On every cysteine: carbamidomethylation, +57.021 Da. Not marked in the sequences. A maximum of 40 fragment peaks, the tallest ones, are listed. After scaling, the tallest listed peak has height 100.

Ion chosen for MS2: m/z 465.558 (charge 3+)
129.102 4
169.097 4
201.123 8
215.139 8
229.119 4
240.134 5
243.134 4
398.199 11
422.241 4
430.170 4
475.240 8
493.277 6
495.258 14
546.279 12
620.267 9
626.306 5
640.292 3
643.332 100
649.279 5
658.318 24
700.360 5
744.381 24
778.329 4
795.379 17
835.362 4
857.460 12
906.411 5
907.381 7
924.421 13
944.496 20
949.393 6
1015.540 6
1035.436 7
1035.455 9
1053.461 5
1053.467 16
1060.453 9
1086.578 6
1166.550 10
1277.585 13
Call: VELEEHYYNAK
P(correct): 99%
PTMs: none; Molecular formula: C63H91N15O21; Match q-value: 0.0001; Protein's organism: Chlamydomonas reinhardtii; Precursor neutral mass: 1393.652 Da; Stretches of unproven order: V1-E2, Y8-K11
Assigned peaks: y4+ 495.258, y5+ 658.318, y6+ 795.379, y7+ 924.421, y8+ 1053.461, y9+ 1166.550, b2+ 229.119, y1-H2O+ 129.102, y7-H2O+ 906.411, y8-H2O+ 1035.455, y10-H2O+ 1277.585, a2+ 201.123, int EHY 430.170
Probable co-eluting peptide: AAPAAASLTPAHYR/3 at m/z 466.25, with b3+ 240.134, y3+ 475.240, y4+ 546.279, y5+ 643.332, y6+ 744.381, y7+ 857.460, y8+ 944.496

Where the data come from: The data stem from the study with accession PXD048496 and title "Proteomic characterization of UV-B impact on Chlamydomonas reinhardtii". Sample species: Chlamydomonas reinhardtii. Sample details: material: cells, membrane-enriched pellet; treatment: control (UV-B blocked); time: 16 h; medium: High Salt Medium. Digested with trypsin. MS/MS acquired on Q Exactive HF.